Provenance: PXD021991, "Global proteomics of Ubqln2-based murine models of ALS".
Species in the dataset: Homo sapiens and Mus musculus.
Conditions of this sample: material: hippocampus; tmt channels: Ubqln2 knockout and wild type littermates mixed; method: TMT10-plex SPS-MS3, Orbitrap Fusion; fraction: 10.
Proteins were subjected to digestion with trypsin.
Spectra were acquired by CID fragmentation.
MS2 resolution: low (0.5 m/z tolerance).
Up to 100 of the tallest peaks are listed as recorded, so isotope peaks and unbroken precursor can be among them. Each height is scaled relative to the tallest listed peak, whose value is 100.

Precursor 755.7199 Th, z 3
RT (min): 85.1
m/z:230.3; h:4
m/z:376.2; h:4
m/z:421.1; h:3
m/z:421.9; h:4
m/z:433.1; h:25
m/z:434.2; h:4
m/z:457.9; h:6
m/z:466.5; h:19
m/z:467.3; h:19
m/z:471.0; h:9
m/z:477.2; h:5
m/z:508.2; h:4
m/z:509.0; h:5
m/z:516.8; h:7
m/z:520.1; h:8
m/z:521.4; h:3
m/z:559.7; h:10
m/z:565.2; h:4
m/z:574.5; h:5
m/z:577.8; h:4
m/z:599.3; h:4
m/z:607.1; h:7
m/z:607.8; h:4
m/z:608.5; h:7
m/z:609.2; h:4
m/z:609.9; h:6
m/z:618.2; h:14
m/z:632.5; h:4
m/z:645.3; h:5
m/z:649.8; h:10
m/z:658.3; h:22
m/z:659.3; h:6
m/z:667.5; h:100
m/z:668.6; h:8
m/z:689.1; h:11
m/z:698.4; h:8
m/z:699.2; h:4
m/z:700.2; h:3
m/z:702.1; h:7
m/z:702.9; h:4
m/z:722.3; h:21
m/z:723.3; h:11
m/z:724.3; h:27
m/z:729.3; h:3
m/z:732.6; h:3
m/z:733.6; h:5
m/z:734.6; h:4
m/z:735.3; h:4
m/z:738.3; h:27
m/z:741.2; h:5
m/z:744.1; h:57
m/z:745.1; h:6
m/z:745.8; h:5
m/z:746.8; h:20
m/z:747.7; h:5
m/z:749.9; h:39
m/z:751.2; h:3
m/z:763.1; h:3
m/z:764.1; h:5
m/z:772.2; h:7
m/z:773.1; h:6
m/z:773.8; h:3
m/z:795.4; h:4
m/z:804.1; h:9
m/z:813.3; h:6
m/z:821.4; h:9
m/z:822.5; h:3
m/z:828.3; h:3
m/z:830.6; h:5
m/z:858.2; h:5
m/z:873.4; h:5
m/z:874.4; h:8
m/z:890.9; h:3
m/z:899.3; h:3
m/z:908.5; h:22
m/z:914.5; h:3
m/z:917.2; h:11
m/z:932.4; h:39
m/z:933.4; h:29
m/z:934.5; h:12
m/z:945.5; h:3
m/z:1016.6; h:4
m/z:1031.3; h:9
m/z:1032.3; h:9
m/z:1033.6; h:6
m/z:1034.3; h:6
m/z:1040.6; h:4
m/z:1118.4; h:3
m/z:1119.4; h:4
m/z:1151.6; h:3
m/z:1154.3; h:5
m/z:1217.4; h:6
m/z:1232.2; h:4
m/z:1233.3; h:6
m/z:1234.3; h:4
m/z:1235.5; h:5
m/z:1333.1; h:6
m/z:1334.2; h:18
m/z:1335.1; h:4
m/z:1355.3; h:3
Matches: {"(tmt)-DLAENC(cam)VSNTPIDSSGK(tmt)": "very high"}
Modifications: a TMT 6/10/11-plex tag on the N-terminus, carbamidomethylation on C6 and a TMT 6/10/11-plex tag on K17
Theoretical neutral mass: 2264.1360 Da
Bonds covered: 8 of 16
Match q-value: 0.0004
Protein: Signal-induced proliferation-associated 1-like protein 3 (Sipa1l3, G3X9J0)
Taxon: Mus musculus
Neutral mass: 2264.138 Da
Order not fixed by the main ion series: D1-E4, N5-V7, T10-I12, D13-S14
Identified fragments: y11^2+ or b10^2+ (667.5) | precursor-H2O^3+ (749.9) | y7 or b6 (932.4) | y12-H2O^2+ (738.3) | y2 (433.1) | b4 (658.3) | y5 (722.3) | y10^2+ (618.2) | b15^2+ (917.2) | y5 M+1 (723.3) | b8^2+ (559.7) | b13-H2O^2+ or b13-NH3^2+ (821.4) | b7 (1031.3) | y3 (520.1) | b4 M+1 (659.3) | y8 (1033.6) | y1 (376.2) | y2 M+1 (434.2)